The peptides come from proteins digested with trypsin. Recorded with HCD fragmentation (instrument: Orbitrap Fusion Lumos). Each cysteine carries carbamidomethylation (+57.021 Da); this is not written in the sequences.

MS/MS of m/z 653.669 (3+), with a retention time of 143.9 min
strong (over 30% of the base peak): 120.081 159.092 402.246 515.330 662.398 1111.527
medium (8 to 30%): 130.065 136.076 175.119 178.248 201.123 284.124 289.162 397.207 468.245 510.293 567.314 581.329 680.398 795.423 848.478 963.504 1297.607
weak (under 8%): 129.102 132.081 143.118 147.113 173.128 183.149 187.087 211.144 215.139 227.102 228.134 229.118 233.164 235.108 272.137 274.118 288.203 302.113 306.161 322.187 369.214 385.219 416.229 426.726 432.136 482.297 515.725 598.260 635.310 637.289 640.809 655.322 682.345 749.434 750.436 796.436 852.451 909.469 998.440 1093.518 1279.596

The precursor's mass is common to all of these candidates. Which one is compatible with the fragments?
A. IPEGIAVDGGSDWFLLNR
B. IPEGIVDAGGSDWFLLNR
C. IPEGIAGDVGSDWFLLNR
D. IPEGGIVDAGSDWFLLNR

(A)

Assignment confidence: firm
Fragment ions:
- immonium F, 120.081
- immonium W, 159.092
- y1, 175.119
- a2, 183.149
- b2, 211.144
- internal-PE, 227.102
- internal-LN, 228.134
- y2-NH3, 272.137
- internal-DW-CO, 274.118
- internal-PEG, 284.124
- y2, 289.162
- internal-DW, 302.113
- a4, 369.214
- y3-NH3, 385.219
- b4, 397.207
- y3, 402.246
- y6-NH3++, 416.229
- internal-PEGIA, 468.245
- a5, 482.297
- b5, 510.293
- y4, 515.330
- internal-PEGIAV, 567.314
- b6, 581.329
- y5, 662.398
- b7, 680.398
- b8, 795.423
- y6, 848.478
- b9, 852.451
- b10, 909.469
- y7, 963.504
- b12-H2O, 1093.518
- b12, 1111.527
- y11, 1279.596
- b13, 1297.607